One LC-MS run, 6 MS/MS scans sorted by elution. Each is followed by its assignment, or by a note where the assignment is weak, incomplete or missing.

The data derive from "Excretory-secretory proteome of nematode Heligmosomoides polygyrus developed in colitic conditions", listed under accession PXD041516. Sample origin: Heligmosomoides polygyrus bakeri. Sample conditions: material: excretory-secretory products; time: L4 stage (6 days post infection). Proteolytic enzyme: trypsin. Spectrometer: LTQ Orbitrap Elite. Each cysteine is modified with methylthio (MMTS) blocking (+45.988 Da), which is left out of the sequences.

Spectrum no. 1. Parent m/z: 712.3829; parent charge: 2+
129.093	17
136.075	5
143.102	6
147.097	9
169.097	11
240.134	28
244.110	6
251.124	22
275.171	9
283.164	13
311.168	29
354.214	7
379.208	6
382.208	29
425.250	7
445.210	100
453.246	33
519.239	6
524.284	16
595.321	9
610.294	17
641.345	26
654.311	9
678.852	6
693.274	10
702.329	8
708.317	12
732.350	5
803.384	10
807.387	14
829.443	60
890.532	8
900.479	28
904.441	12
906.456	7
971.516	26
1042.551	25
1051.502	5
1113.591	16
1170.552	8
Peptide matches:
1) AAPAAAAAPAAAAAETK, high
Identified fragments: 829.443 = y9, 900.479 = y10, 971.516 = y11, 1042.551 = y12, 1113.591 = y13, 641.345 = y15++, 240.134 = b3, 311.168 = b4, 382.208 = b5, 453.246 = b6, 524.284 = b7, 595.321 = b8, 354.214 = a5, 425.250 = a6, 169.097 = internal AP

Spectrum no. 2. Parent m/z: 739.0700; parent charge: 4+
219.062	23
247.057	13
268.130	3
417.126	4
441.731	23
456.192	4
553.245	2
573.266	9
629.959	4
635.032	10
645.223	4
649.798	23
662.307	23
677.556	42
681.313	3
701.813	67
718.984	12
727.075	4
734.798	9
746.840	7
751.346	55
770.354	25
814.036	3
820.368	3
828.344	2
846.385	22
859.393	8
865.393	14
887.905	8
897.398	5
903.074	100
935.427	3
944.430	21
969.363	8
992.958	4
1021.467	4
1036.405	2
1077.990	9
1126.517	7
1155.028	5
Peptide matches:
1) CPP(+15.99)GPMGPP(+15.99)GPP(+15.99)GPQGHP(+15.99)GMDGRP(+15.99)GGP(+15.99)GPR, low
2) CPP(+15.99)GPMGPP(+15.99)GPP(+15.99)GPQGHPGM(+15.99)DGRP(+15.99)GGP(+15.99)GPR, very low
These differ only in where the modification sits.
Identified fragments for the first candidate: 441.731 = y9++, 649.798 = y13++, 746.840 = y15++, 859.393 = y17++, 573.266 = y17+++, 887.905 = y18++, 944.430 = y19++, 629.959 = y19+++, 992.958 = y20++, 662.307 = y20+++, 1021.467 = y21++, 681.313 = y21+++, 1077.990 = y22++, 1126.517 = y23++, 751.346 = y23+++, 1155.028 = y24++, 770.354 = y24+++, 814.036 = y25+++, 846.385 = y26+++, 865.393 = y27+++, 903.074 = y28+++, 677.556 = y28++++, 935.427 = y29+++, 247.057 = b2, 417.126 = b4, 645.223 = b6, 969.363 = b10, 828.344 = b17++, 1036.405 = b21++, 219.062 = a2, 268.130 = internal PP(+15.99)G, 456.192 = internal P(+15.99)GPMG, 553.245 = internal PP(+15.99)GPMG

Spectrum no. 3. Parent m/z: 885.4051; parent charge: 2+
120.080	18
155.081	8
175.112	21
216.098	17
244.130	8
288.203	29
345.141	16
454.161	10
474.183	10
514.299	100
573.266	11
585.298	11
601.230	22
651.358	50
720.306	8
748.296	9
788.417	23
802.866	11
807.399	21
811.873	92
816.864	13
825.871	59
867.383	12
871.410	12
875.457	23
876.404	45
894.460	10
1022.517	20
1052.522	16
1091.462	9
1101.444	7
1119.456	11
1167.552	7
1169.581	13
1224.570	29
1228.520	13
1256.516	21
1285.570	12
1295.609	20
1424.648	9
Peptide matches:
1) TNEEAGDGTTCATILAR with an M+1 precursor, high
Identified fragments: 894.460 = y8, 1052.522 = y10, 1167.552 = y11, 1224.570 = y12, 1295.609 = y13, 1424.648 = y14, 216.098 = b2, 345.141 = b3, 474.183 = b4

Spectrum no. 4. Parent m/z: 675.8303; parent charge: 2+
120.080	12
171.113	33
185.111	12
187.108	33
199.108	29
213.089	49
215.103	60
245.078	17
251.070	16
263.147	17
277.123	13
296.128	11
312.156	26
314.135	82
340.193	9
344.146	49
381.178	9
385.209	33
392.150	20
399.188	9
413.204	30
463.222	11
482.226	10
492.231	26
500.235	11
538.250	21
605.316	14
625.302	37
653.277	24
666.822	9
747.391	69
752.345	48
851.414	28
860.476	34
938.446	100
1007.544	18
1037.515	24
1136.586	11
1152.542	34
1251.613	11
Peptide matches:
1) TPDVSVVDLTCR, high
Identified fragments: 538.250 = y4, 653.277 = y5, 752.345 = y6, 851.414 = y7, 938.446 = y8, 1037.515 = y9, 1152.542 = y10, 625.302 = y11++, 199.108 = b2, 314.135 = b3, 413.204 = b4, 500.235 = b5, 296.128 = b3-H2O, 482.226 = b5-H2O, 171.113 = a2, 385.209 = a4, 666.822 = parent-H2O++, 187.108 = internal VS, 213.089 = internal PD, 215.103 = internal DV, 312.156 = internal PDV, 399.188 = internal PDVS

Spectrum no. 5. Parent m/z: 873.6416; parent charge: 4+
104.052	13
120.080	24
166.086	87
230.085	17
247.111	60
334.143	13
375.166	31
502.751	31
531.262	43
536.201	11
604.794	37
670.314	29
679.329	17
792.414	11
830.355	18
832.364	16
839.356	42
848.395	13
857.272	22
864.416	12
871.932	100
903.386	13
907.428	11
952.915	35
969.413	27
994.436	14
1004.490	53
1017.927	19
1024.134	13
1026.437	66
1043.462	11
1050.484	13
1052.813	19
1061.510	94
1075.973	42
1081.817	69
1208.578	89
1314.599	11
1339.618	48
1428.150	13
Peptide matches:
1) VM(+15.99)SSDVNLEDFHGETPYNVMFGPDICGPTKK with an M+2 precursor, very high
Identified fragments: 679.329 = y6, 792.414 = y7, 1004.490 = y9, 502.751 = y9++, 1061.510 = y10, 531.262 = y10++, 1208.578 = y11, 604.794 = y11++, 1339.618 = y12, 670.314 = y12++, 1050.484 = y19++, 1428.150 = y25++, 1052.813 = y28+++, 1081.817 = y29+++, 247.111 = b2, 334.143 = b3, 536.201 = b5, 839.356 = b15++, 969.413 = b17++, 1026.437 = b18++, 1075.973 = b19++, 830.355 = b15-H2O++, 1017.927 = b18-NH3++, 375.166 = internal PYN, 104.052 = imm(M), 120.080 = imm(F)

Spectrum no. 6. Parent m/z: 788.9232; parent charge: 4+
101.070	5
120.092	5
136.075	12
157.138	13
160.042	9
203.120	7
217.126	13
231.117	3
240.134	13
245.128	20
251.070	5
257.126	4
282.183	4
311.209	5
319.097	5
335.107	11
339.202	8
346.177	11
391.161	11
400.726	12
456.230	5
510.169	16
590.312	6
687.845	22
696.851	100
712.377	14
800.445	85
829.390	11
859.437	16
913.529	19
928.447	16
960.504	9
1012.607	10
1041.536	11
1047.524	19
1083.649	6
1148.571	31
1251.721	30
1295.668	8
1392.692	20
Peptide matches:
1) FDQPAAGAAVLYQGANAAALPAAVLPLGNMIR with an M+1 precursor, high
Identified fragments: 590.312 = y5, 800.445 = y7, 400.726 = y7++, 913.529 = y8, 1012.607 = y9, 1083.649 = y10, 1251.721 = y12, 391.161 = b3, 829.390 = b9, 928.447 = b10, 1041.536 = b11, 240.134 = internal PAA, 257.126 = internal QGA, 282.183 = internal ALP, 339.202 = internal PAAV, 101.070 = imm(Q), 136.075 = imm(Y)